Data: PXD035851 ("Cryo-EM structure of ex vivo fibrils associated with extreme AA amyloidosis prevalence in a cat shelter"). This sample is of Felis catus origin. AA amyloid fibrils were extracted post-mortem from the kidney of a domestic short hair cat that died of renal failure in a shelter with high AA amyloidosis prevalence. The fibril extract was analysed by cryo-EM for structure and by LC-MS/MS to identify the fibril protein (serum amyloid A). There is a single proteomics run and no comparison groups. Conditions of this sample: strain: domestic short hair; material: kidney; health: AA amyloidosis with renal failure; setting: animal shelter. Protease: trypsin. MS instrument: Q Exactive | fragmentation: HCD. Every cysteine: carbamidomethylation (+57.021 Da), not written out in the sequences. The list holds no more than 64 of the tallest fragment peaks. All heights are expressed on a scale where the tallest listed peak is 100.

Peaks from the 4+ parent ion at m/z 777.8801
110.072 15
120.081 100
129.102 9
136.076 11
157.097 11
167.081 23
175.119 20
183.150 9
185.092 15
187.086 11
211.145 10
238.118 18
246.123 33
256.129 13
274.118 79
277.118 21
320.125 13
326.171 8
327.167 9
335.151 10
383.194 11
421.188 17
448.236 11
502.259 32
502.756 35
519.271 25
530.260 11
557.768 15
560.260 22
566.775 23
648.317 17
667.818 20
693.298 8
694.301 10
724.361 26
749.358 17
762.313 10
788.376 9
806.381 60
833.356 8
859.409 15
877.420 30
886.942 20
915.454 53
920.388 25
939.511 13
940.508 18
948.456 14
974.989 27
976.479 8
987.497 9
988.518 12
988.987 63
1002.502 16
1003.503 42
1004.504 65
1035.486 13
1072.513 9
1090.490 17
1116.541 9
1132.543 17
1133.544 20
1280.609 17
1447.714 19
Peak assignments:
y1 +R: 175.119
y2 +C: 335.151
y3 +L: 448.236
y4 +A: 519.271
y5 +E: 648.317
y6 +T: 749.358
y7 +G: 806.381
y8 +A: 877.420
y9 +A: 948.456
y10 +S: 1035.486
y11 +P: 1132.543
y11^2+: 566.775
b10^2+: 667.818
b11 +L: 1447.714
b11^2+: 724.361
b14^2+ +PLD: 886.942
b15^2+ +G: 915.454
b16^2+ +F: 988.987
b19^2+ +PSA: 1116.541
y7-18: 788.376
y8-18: 859.409
y11-18^2+: 557.768
b18-17^2+: 1072.513
int. PS-28: 157.097
int. PS-18: 167.081
int. LP-28: 183.150
int. PS: 185.092
int. LP: 211.145
int. PSA-18: 238.118
int. PSA: 256.129
int. DGF: 320.125
int. PLD: 326.171
int. PSAA: 327.167
int. PLDG: 383.194
int. PLDGF: 530.260
imm(H): 110.072
imm(F): 120.081
imm(Y): 136.076
y11 13C: 1133.544
Peptide matches:
1) FRENCLLYTHLPLDGFPSAAGTEALCR 99%
Formula: C137H210N38O41S2; Theoretical neutral mass: 3107.4957 Da; Cleavages seen: 15 of 26; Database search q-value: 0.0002
Probable second peptide in the scan: SWFEPLVQDM(ox)QR/2 at m/z 776.37, with b2 274.118, b3 421.188, y5 693.298, b8 987.497, y8 1002.502